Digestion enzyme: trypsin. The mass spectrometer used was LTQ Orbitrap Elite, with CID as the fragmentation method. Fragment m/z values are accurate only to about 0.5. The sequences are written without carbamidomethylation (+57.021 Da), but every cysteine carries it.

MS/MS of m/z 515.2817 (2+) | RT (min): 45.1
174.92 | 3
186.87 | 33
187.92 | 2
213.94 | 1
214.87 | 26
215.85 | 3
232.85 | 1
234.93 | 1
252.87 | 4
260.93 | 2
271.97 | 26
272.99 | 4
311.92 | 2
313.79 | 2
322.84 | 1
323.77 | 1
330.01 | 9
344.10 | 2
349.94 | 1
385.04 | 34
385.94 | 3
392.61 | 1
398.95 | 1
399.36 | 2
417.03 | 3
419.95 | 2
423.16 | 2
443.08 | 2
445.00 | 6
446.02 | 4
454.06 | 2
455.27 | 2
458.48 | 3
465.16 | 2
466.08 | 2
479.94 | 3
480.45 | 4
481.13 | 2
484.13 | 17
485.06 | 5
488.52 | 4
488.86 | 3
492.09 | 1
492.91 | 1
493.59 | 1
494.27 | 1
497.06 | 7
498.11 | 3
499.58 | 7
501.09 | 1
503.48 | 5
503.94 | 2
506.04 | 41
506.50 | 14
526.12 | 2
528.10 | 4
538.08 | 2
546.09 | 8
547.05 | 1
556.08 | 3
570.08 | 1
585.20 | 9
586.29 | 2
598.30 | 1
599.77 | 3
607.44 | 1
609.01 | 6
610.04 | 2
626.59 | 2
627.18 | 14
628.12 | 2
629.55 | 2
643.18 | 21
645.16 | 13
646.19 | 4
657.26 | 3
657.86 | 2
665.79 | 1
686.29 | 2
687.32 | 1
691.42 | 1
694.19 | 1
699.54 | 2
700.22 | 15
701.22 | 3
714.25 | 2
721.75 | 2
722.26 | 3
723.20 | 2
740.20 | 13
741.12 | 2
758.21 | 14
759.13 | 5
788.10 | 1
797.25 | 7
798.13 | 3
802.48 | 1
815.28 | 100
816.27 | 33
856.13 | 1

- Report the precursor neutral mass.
  1028.549 Da, from (m/z − 1.00728) × 2.

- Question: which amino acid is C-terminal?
  R = arginine.

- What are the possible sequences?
  TLDDTVLPR
Confidence: near certain, 99%
Next best: n/a

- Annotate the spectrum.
  174.92 y1+ | 186.87 a2+ | 214.87 b2+ | 271.97 y2+ | 330.01 b3+ | 385.04 y3+ | 385.94 y3+ M+1 | 417.03 a4+ | 445.00 b4+ | 484.13 y4+ | 485.06 y4+ M+1 | 506.04 precursor-H2O++ | 528.10 b5-H2O+ | 546.09 b5+ | 547.05 b5+ M+1 | 585.20 y5+ | 586.29 y5+ M+1 | 627.18 b6-H2O+ | 628.12 b6-H2O+ M+1 | 645.16 b6+ | 646.19 b6+ M+1 | 700.22 y6+ | 701.22 y6+ M+1 | 740.20 b7-H2O+ | 741.12 b7-H2O+ M+1 | 758.21 b7+ | 759.13 b7+ M+1 | 797.25 y7-H2O+ | 815.28 y7+ | 816.27 y7+ M+1

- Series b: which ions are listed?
  b2, b3, b4, b5, b6 and b7.

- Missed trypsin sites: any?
  No.

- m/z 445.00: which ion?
  The signal at m/z 445.00 corresponds to b4+, namely the first 4 residues (TLDD), charge 1+.